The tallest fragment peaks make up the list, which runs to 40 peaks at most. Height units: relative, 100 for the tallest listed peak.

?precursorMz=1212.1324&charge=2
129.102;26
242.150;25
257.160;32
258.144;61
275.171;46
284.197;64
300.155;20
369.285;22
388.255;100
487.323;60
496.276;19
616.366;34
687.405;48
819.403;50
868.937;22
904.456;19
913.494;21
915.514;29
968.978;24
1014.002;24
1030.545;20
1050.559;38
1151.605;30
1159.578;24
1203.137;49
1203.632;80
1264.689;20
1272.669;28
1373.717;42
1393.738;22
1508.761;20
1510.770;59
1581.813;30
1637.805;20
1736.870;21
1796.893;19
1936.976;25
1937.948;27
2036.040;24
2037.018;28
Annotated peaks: y1-H2O+ (129.10); int. LQ (242.15); y2-H2O+ (257.16); y2-NH3+ (258.14); y2+ (275.17); b3+ (284.20); int. EVA (300.16); y3+ (388.26); y4+ (487.32); y5+ (616.37); y6+ (687.41); b15++ (819.40); b16++ (868.94); b17++ (904.46); b9+ (913.49); y8+ (915.51); b18++ (968.98); y18++ (1014.00); y9+ (1030.55); b10+ (1050.56); b11+ (1151.61); y10+ (1159.58); parent-H2O++ (1203.14); parent-NH3++ (1203.63); b12+ (1264.69); y11+ (1272.67); y12+ (1373.72); b13+ (1393.74); b14+ (1508.76); y13+ (1510.77); y14+ (1581.81); b15+ (1637.81); b16+ (1736.87); y16+ (1796.89)
Proposed sequence: LGLITESQAHTLEDEVAEVLQK
How sure: 0.99
Other contenders: nothing close
Explained intensity: 89% | Bond coverage: 16 of 21 | Protein's organism: Homo sapiens | Residues the ladder does not order: L1-L3, T5-E6, S7-Q8, Q21-K22

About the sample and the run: The sample originates from Homo sapiens. Fragmentation mode: HCD.